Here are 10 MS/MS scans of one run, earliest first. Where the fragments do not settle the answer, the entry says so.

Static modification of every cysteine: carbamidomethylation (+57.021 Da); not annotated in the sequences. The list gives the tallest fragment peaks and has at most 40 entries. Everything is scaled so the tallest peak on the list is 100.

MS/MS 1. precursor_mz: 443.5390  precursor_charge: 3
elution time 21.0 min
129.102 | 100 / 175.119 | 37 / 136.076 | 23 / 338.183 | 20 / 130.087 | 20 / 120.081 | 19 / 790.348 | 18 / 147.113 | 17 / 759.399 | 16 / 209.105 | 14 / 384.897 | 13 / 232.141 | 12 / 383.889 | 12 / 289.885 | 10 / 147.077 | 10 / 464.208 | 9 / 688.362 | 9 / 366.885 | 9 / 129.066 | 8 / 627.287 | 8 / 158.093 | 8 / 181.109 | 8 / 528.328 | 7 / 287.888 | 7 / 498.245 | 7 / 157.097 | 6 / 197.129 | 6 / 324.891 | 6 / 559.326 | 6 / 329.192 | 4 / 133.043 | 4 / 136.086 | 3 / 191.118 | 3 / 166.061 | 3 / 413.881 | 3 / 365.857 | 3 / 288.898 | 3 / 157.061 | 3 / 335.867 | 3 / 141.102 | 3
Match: SSGVAHYEHEGR - almost certain, 99%
Molecular formula: C55H81N19O20
Calculated mass: 1327.5905 Da
Intensity explained: 28%
Bonds covered: 6 of 11
Source protein: DUF4139 domain-containing protein (TDE_2671, Q73JA4)
Observed mass: 1327.595 Da
Specificity: one end was not made by the enzyme
Peak assignments:
| m/z | ion |
|---|---|
| 136.076 | immonium Y |
| 147.077 | a2 |
| 157.061 | b2-H2O |
| 158.093 | y1-NH3 |
| 175.119 | y1 |
| 232.141 | y2 |
| 464.208 | y7++ |
| 498.245 | y4 |
| 627.287 | y5 |
| 790.348 | y6 |

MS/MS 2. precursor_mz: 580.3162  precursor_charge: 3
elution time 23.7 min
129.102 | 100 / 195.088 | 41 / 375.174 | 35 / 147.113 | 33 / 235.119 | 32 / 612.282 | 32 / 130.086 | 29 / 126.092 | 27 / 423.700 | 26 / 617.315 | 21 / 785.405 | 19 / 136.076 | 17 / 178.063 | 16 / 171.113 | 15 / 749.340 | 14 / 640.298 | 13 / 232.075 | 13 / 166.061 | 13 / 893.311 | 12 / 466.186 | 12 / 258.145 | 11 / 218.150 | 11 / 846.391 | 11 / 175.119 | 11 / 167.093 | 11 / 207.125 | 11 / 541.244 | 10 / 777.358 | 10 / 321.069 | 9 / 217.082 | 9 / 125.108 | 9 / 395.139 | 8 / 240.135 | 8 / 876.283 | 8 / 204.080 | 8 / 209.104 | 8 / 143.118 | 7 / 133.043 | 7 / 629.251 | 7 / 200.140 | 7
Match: KEAVQQAAKPAPTE[Methyl]EK - less likely, 20% or KEAVQQAAKPAPTEE[Methyl]K - less likely, 20%
Observed mass: 1737.927 Da
Peak assignments for the first candidate:
| m/z | ion |
|---|---|
| 129.102 | y1-H2O |
| 130.086 | y1-NH3 |
| 147.113 | y1 |
| 240.135 | b2-H2O |
| 258.145 | b2 |
| 617.315 | y5 |
| 785.405 | y7 |

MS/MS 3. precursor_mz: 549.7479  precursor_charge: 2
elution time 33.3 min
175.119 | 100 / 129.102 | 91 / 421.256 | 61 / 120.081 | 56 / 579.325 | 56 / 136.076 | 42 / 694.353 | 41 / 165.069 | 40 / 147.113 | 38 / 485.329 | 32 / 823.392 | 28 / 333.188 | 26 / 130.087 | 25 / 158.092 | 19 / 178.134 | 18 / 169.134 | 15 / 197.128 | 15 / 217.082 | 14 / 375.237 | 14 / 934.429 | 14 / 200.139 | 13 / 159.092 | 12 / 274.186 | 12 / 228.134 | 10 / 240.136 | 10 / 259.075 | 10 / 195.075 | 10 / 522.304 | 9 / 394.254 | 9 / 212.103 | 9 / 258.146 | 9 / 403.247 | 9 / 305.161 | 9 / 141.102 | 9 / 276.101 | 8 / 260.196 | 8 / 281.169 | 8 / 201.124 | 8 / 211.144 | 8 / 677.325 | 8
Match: M[Oxidation]QEN[Deamidated]GFTVR - almost certain, 99%
Molecular formula: C45H71N13O17S
Calculated mass: 1097.4812 Da
Intensity explained: 42%
Bonds covered: 7 of 8
Source protein: Protein PyrBI (pyrBI, Q04595)
Observed mass: 1097.481 Da
Peak assignments:
| m/z | ion |
|---|---|
| 120.081 | immonium F |
| 158.092 | y1-NH3 |
| 175.119 | y1 |
| 201.124 | internal TV |
| 212.103 | b2-CH4SO |
| 259.075 | b2-NH3 |
| 274.186 | y2 |
| 276.101 | b2 |
| 375.237 | y3 |
| 522.304 | y4 |
| 579.325 | y5 |
| 677.325 | y6-NH3 |
| 694.353 | y6 |
| 823.392 | y7 |
| 934.429 | y8-NH3 |

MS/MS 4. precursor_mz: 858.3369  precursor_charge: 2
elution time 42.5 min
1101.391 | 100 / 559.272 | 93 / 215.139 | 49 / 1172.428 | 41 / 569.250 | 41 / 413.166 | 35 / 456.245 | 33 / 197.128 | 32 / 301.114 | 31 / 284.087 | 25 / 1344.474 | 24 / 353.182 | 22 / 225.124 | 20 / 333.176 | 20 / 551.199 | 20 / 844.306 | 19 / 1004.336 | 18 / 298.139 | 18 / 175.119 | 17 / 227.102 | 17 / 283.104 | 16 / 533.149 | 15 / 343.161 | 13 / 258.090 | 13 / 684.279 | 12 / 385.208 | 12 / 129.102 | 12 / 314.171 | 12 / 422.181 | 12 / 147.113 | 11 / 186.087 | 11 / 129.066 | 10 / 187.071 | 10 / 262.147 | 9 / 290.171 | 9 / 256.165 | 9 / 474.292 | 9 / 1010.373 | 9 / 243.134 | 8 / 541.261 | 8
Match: EIQGDAPCCDFCSR selected as M+1 - almost certain, 99%
Molecular formula: C67H103N21O26S3
Calculated mass: 1713.6545 Da
Intensity explained: 54%
Bonds covered: 10 of 13
Source protein: DNA helicase RecQ (recQ, Q73QW7)
Observed mass: 1714.659 Da (M+1 peak)
Peak assignments:
| m/z | ion |
|---|---|
| 175.119 | y1 |
| 186.087 | internal QG |
| 187.071 | internal DA |
| 215.139 | a2 |
| 225.124 | b2-H2O |
| 243.134 | b2 |
| 258.090 | internal PC |
| 301.114 | internal QGD |
| 353.182 | b3-H2O |
| 422.181 | y3 |
| 533.149 | internal PCCD |
| 551.199 | y8++ |
| 569.250 | y4 |
| 684.279 | y5 |
| 844.306 | y6 |
| 1004.336 | y7 |
| 1101.391 | y8 |
| 1172.428 | y9 |
| 1344.474 | y11 |

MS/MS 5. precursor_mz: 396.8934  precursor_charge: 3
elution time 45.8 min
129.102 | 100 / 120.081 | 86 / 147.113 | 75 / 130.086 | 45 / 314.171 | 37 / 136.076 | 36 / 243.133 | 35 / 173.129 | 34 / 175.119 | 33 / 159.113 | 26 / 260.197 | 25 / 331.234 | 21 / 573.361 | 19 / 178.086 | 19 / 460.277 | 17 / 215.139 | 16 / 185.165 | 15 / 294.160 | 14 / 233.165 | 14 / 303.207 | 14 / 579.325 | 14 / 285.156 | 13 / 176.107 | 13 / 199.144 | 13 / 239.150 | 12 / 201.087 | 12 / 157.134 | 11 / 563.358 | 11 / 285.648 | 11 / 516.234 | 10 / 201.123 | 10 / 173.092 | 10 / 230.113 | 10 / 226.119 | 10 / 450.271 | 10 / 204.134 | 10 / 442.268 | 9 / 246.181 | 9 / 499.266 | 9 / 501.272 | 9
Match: ADKNSVLEALK selected as M+1 - almost certain, 99%
Molecular formula: C51H90N14O18
Calculated mass: 1186.6558 Da
Intensity explained: 39%
Bonds covered: 5 of 10
Source protein: PIN domain protein (TDE_0236, Q73R55)
Observed mass: 1187.658 Da (M+1 peak)
Peak assignments:
| m/z | ion |
|---|---|
| 129.102 | y1-H2O |
| 130.086 | y1-NH3 |
| 147.113 | y1 |
| 260.197 | y2 |
| 314.171 | internal LEA |
| 331.234 | y3 |
| 442.268 | y4-H2O |
| 460.277 | y4 |
| 573.361 | y5 |

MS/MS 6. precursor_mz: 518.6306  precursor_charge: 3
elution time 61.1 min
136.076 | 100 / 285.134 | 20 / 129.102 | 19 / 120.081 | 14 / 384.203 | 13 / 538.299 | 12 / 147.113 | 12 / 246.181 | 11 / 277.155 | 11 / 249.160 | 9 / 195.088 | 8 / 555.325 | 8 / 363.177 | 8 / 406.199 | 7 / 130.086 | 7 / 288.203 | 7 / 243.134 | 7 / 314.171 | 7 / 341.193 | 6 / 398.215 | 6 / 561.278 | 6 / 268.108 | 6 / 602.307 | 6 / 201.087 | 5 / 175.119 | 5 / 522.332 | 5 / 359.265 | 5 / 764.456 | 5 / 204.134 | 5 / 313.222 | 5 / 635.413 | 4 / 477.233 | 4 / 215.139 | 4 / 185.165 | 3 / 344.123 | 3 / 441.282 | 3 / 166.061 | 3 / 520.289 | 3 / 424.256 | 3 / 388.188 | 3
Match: KALQNYAELYIVK selected as M+1 - almost certain, 99%
Molecular formula: C73H117N17O20
Calculated mass: 1551.8661 Da
Intensity explained: 68%
Bonds covered: 9 of 12
Source protein: Uncharacterized protein (TDE_0585, Q73Q59)
Observed mass: 1552.870 Da (M+1 peak)
Peak assignments:
| m/z | ion |
|---|---|
| 129.102 | y1-H2O |
| 130.086 | y1-NH3 |
| 136.076 | immonium Y |
| 147.113 | y1 |
| 201.087 | internal AE |
| 215.139 | internal EL-CO |
| 243.134 | internal EL |
| 246.181 | y2 |
| 249.160 | internal LY-CO |
| 277.155 | internal LY |
| 313.222 | b3 |
| 314.171 | internal AEL |
| 359.265 | y3 |
| 388.188 | internal ELY-H2O |
| 406.199 | internal ELY |
| 424.256 | b4-NH3 |
| 441.282 | b4 |
| 477.233 | internal YAEL |
| 522.332 | y4 |
| 538.299 | b5-NH3 |
| 555.325 | b5 |
| 635.413 | y5 |
| 764.456 | y6 |

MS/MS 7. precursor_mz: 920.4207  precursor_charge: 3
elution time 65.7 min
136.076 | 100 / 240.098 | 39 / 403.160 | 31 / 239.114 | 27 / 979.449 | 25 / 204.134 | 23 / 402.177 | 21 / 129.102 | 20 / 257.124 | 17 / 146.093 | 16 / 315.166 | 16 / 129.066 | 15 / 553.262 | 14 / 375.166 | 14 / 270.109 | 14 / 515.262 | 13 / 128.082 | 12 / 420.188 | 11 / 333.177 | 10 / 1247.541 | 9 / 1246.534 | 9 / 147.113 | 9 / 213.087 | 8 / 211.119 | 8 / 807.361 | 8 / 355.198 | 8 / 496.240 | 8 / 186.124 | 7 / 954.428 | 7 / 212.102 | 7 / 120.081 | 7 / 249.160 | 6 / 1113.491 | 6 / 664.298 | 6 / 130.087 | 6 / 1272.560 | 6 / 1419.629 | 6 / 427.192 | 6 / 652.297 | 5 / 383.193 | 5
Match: QQYLPDGLEGTHFYEPSNQGYEGK selected as M+2 - highly likely, 90%
Molecular formula: C123H173N31O42
Calculated mass: 2756.2354 Da
Intensity explained: 76%
Bonds covered: 8 of 23
Source protein: Replication-associated recombination protein A (TDE_0016, Q73RR9)
Observed mass: 2758.240 Da (M+2 peak)
Peak assignments:
| m/z | ion |
|---|---|
| 120.081 | immonium F |
| 129.102 | y1-H2O |
| 130.087 | y1-NH3 |
| 136.076 | immonium Y |
| 147.113 | y1 |
| 186.124 | y2-H2O |
| 204.134 | y2 |
| 213.087 | internal PD |
| 239.114 | b2-H2O |
| 240.098 | b2-NH3 |
| 257.124 | b2 |
| 270.109 | internal PDG |
| 315.166 | y3-H2O |
| 333.177 | y3 |
| 383.193 | internal LPDG |
| 402.177 | b3-H2O |
| 403.160 | b3-NH3 |
| 420.188 | b3 |
| 427.192 | internal PSNQ |
| 496.240 | y4 |
| 515.262 | b4-H2O |
| 553.262 | y5 |
| 664.298 | y6-NH3 |
| 979.449 | y9 |

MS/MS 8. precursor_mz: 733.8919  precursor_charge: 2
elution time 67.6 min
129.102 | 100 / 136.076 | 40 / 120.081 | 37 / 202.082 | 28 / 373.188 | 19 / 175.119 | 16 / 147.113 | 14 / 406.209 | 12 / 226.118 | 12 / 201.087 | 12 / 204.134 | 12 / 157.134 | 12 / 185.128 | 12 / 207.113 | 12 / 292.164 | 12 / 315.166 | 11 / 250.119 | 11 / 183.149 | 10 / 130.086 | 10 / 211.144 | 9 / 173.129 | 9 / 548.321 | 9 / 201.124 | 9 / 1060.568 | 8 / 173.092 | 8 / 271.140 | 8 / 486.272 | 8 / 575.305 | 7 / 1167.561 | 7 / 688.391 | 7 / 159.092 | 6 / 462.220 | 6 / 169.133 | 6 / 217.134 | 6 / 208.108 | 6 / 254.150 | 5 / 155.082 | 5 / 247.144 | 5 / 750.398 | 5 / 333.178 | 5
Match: YKNPFQLLEEGK selected as M+1 - almost certain, 99%
Molecular formula: C68H104N16O20
Calculated mass: 1464.7613 Da
Intensity explained: 57%
Bonds covered: 8 of 11
Source protein: Conserved domain protein (TDE_1664, Q73M46)
Observed mass: 1465.769 Da (M+1 peak)
Peak assignments:
| m/z | ion |
|---|---|
| 120.081 | immonium F |
| 129.102 | y1-H2O |
| 130.086 | y1-NH3 |
| 136.076 | immonium Y |
| 147.113 | y1 |
| 204.134 | y2 |
| 292.164 | b2 |
| 315.166 | y3-H2O |
| 333.178 | y3 |
| 373.188 | internal PFQ |
| 406.209 | b3 |
| 462.220 | y4 |
| 486.272 | internal PFQL |
| 575.305 | y5 |
| 688.391 | y6 |
| 1060.568 | y9 |

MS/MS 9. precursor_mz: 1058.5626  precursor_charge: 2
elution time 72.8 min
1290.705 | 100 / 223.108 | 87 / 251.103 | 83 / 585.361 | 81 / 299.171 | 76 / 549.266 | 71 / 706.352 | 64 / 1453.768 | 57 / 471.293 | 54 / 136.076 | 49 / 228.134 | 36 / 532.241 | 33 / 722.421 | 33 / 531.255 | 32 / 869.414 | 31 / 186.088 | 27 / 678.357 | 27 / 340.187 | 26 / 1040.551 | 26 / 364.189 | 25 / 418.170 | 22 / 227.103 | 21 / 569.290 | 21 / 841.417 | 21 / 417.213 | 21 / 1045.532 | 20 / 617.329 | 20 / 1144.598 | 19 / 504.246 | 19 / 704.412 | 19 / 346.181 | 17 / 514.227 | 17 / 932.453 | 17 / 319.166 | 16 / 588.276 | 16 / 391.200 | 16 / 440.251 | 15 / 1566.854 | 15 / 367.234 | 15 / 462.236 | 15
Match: SYLNAIYPTLQEHPEIVK selected as M+1 - highly likely, 90%
Molecular formula: C98H151N23O29
Calculated mass: 2114.1048 Da
Intensity explained: 73%
Bonds covered: 7 of 17
Source protein: Phosphoribosylformylglycinamidine cyclo-ligase (purM, Q73N89)
Observed mass: 2115.111 Da (M+1 peak)
Peak assignments:
| m/z | ion |
|---|---|
| 136.076 | immonium Y |
| 186.088 | internal NA |
| 223.108 | a2 |
| 227.103 | internal PE |
| 228.134 | internal LN |
| 251.103 | b2 |
| 299.171 | internal LNA |
| 340.187 | internal PEI |
| 364.189 | b3 |
| 391.200 | internal YLN |
| 440.251 | internal PTLQ |
| 462.236 | internal YLNA |
| 531.255 | b5-H2O |
| 532.241 | b5-NH3 |
| 549.266 | b5 |
| 569.290 | internal PTLQE |
| 585.361 | y5 |
| 704.412 | y6-H2O |
| 706.352 | internal PTLQEH |
| 722.421 | y6 |
| 1290.705 | y11 |
| 1453.768 | y12 |
| 1566.854 | y13 |

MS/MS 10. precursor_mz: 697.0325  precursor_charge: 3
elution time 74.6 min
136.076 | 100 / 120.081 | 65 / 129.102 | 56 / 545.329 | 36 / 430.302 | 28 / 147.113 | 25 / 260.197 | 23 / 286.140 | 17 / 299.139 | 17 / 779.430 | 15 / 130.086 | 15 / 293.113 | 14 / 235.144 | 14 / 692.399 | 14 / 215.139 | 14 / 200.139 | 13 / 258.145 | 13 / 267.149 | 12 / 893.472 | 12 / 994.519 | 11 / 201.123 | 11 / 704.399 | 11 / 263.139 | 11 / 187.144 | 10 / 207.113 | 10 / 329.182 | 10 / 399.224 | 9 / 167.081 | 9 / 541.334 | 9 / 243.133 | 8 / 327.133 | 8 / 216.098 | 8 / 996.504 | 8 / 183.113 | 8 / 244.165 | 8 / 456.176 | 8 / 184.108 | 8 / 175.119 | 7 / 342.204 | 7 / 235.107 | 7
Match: AKEIVYYEVTNSFN[Deamidated]GILK - almost certain, 99%
Molecular formula: C97H149N21O30
Calculated mass: 2088.0779 Da
Intensity explained: 94%
Bonds covered: 14 of 17
Source protein: Nudix hydrolase domain-containing protein (TDE_1956, Q73LA9)
Observed mass: 2088.076 Da
Peak assignments:
| m/z | ion |
|---|---|
| 120.081 | immonium F |
| 129.102 | y1-H2O |
| 130.086 | y1-NH3 |
| 136.076 | immonium Y |
| 147.113 | y1 |
| 183.113 | b2-NH3 |
| 187.144 | y3++ |
| 200.139 | b2 |
| 201.123 | internal VT |
| 207.113 | internal SF-CO |
| 215.139 | internal EI-CO |
| 216.098 | internal TN |
| 235.107 | internal SF |
| 235.144 | internal VY-CO |
| 243.133 | internal EI |
| 258.145 | internal KE |
| 260.197 | y2 |
| 263.139 | internal VY |
| 286.140 | internal N[Deamidated]GI |
| 293.113 | internal YE |
| 299.139 | internal YY-CO |
| 327.133 | internal YY |
| 329.182 | b3 |
| 342.204 | internal EIV |
| 399.224 | internal N[Deamidated]GIL |
| 430.302 | y4 |
| 456.176 | internal YYE |
| 541.334 | b5 |
| 545.329 | y5 |
| 692.399 | y6 |
| 704.399 | b6 |
| 779.430 | y7 |
| 893.472 | y8 |
| 994.519 | y9 |
| 996.504 | b8 |

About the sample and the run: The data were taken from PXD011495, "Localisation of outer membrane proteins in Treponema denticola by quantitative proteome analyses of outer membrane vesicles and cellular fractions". Sample origin: Treponema denticola ATCC 35405. The sample: strain: ATCC 35405. The digest was prepared with trypsin. Measurements were performed with Q Exactive as the instrument.